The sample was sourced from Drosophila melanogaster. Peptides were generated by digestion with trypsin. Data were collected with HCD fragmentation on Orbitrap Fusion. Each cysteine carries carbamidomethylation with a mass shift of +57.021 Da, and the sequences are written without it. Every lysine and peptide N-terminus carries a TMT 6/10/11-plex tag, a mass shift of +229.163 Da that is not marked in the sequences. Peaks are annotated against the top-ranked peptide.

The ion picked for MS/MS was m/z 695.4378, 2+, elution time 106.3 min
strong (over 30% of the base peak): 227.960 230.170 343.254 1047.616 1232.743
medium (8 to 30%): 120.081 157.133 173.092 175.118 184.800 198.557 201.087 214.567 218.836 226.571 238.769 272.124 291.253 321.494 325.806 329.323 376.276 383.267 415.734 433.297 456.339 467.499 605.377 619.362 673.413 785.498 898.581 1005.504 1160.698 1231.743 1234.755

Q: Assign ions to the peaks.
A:
175.118,y1 +R
605.377,y5
1047.616,y9
343.254,b1 +I
456.339,b2 +L
785.498,b5 +VTE
898.581,b6 +L
120.081,imm F
230.170,whole tag

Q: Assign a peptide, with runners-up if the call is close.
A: ILVTELLFGR (almost certain, 98%)